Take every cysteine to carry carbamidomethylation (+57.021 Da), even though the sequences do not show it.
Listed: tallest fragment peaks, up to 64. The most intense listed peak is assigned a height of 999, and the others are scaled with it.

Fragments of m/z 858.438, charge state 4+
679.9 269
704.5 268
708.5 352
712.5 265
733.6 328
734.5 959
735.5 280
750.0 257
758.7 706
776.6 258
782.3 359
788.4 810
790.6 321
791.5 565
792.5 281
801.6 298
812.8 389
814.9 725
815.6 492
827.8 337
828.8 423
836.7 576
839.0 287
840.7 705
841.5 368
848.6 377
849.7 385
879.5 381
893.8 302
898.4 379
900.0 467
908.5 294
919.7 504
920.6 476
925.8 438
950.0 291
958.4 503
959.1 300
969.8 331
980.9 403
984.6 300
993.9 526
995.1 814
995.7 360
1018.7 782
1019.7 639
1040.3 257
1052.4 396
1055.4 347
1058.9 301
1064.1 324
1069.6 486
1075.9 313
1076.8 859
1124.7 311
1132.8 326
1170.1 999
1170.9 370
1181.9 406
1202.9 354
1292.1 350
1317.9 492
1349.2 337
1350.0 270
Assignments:
* 734.5 = y7
* 848.6 = y8 +N
* 995.7 = y9 +F
* 814.9 = y15++
* 879.5 = y16++ +E
* 995.1 = y19++ +GSS
* 1076.8 = y20++ +Y
* 1181.9 = y22++ +PI
* 1069.6 = b8
* 958.4 = b16++
* 1170.1 = b20++
* 1292.1 = b22++ +PF
* 1349.2 = b23++ +N
* 735.5 = y7 iso1
Proposed sequence: LYESNK(+8)YYPIYGSSELGK(+8)DDPFNPAIALNK(+8)
Certainty: 0.99
Runners-up: -
Molecular formula: C139[13C]18H232N30[15N]6O49
Matched intensity: 28%
Residues whose order the peaks leave open: L1-Y8, P9-I10, G12-S14, G17-D20, P24-K30

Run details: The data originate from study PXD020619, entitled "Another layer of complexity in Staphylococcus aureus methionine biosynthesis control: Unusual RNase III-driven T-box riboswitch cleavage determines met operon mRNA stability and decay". The specimen is from Staphylococcus aureus subsp. aureus str. Newman. Digested with trypsin. Method used for fragmentation: CID. The fragment scans are low resolution (about ±0.5 m/z).